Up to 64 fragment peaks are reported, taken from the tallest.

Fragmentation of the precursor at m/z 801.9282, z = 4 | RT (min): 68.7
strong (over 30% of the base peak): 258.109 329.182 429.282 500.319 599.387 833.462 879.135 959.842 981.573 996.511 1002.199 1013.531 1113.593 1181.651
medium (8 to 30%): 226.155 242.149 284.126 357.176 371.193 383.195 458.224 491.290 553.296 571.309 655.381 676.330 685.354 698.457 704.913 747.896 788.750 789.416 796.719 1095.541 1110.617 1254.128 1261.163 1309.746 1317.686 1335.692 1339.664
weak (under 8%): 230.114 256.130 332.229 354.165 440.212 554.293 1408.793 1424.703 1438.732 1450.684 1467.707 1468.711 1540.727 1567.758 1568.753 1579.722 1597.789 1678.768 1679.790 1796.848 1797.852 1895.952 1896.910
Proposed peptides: {"SLQELLSAHSLSSWGAEVKAEPGEVVAPKGK": "almost certain"}
PTMs: none
Elemental formula: C142H230N38O46
Calculated mass: 3203.6826 Da
Error: +0.3 ppm
Source protein: Poly [ADP-ribose] polymerase (Parp1, Q921K2)
Residues: 469-499
Taxon: Mus musculus
Order taken from the database: S1-L2, S7-H9, S10-L11, S12-W14, G15-E17, P22-E24, K29-K31
Annotation:
y3 +KGK 332.229
y4 +P 429.282
y5 +A 500.319
y6 +V 599.387
y7 +V 698.457
y10 +PGE 981.573
y10²⁺ 491.290
y11 +E 1110.617
y12 +A 1181.651
y13 +K 1309.746
y13²⁺ 655.381
y14²⁺ +V 704.913
y17²⁺ +GAE 833.462
y20²⁺ +SSW 1013.531
y22²⁺ +SL 1113.593
y25²⁺ +SAH 1261.163
y29³⁺ 1002.199
b3 +SLQ 329.182
b4 +E 458.224
b5 +L 571.309
b18 1895.952
b24²⁺ 1254.128
y5-NH3²⁺ 242.149
b4-H2O 440.212
b5-H2O 553.296
b13-H2O 1335.692
internal PK 226.155
internal QE-CO 230.114
internal QE 258.109
internal EPG 284.126
internal GAEV 357.176
internal LQE 371.193
internal PGEV 383.195

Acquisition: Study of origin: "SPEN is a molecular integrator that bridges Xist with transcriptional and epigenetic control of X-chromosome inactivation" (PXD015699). Sample species: Mus musculus. The sample: material: nuclear extract; extract: GFP-trap immunoprecipitate. Protease: trypsin. Fragmentation was carried out by HCD, with Q Exactive HF-X as the instrument.